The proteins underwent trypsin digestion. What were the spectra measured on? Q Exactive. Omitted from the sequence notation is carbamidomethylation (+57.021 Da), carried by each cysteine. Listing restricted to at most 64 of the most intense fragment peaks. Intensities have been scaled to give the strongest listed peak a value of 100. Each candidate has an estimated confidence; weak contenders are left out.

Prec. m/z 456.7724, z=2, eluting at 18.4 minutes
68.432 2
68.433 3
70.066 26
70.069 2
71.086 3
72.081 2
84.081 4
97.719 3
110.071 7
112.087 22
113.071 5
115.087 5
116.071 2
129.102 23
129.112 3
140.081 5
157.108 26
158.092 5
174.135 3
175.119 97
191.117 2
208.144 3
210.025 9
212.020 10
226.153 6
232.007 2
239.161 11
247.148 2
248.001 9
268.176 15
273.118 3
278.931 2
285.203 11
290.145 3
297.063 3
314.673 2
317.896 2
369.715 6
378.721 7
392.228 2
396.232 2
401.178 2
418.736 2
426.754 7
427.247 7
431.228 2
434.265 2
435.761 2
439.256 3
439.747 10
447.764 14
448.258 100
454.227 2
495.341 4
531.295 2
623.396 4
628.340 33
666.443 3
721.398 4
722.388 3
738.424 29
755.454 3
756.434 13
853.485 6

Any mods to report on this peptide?
No reportable modification.

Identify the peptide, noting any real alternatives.
RKPQLDR
Conf.: fairly high

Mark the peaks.
175.119: y1; 290.145: y2; 628.340: y5; 314.673: y5^2; 756.434: y6; 378.721: y6^2; 285.203: b2; 623.396: b5; 738.424: b6; 369.715: b6^2; 157.108: y1-H2O; 158.092: y1-NH3; 273.118: y2-NH3; 268.176: b2-NH3; 247.148: b4-NH3^2; 721.398: b6-NH3; 129.112: a1; 447.764: prec-H2O^2; 448.258: prec-NH3^2; 226.153: int(KP); 454.227: int(PQLD); 70.066: imm P; 84.081: imm K-NH3; 112.087: imm R-NH3

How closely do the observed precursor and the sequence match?
By calculation the m/z is 456.7723, which means an error of +0.2 ppm.

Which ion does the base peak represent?
The signal at m/z 448.258 is annotated prec-NH3^2: the whole peptide after loss of ammonia.